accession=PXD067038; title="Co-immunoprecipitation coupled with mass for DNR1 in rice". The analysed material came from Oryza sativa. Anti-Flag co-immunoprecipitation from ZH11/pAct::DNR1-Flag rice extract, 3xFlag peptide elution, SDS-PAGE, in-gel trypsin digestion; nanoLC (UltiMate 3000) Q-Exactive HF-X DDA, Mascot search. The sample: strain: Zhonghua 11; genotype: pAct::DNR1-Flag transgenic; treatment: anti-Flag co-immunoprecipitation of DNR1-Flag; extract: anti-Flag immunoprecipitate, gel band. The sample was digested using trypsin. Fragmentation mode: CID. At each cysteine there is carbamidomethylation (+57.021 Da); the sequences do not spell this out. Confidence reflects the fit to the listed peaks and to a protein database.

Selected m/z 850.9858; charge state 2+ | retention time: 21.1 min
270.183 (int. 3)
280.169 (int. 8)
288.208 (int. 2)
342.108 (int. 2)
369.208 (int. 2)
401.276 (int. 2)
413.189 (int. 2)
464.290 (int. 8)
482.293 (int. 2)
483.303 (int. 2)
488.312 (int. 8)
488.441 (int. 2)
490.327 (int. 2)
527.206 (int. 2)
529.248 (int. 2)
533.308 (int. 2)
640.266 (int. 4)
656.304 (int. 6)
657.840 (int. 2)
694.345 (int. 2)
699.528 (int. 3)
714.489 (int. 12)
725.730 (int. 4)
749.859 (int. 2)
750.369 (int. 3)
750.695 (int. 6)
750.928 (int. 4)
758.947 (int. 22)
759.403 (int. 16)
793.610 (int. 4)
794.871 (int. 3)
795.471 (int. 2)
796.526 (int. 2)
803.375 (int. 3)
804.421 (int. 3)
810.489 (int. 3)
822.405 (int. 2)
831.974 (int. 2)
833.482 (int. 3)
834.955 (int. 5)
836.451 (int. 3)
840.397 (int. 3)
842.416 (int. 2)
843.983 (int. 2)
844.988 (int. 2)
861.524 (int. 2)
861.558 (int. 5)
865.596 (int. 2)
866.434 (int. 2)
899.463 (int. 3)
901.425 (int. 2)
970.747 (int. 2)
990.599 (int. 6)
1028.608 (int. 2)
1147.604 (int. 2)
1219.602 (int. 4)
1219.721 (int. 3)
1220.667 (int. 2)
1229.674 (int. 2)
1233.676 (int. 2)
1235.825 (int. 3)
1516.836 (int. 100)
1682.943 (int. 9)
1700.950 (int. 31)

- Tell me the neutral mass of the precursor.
  1699.957 Da, where the mass equals 2 times (m/z − 1.00728).

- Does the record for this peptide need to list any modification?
  No, nothing to report.

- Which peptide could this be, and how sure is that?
  #1 IAPTVDNEFLLSLLR - 99%

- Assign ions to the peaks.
  288.208: y(2), 464.290: b(5)-H2O, 482.293: b(5), 488.312: y(4), 694.345: b(7)-NH3, 714.489: y(6), 822.405: b(8)-H2O, 840.397: b(8), 861.558: y(7), 990.599: y(8), 1516.836: y(13), 1700.950: precursor

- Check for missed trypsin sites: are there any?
  No missed sites.

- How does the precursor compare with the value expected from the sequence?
  The error is +3.6 ppm, given a calculated m/z of 850.9827.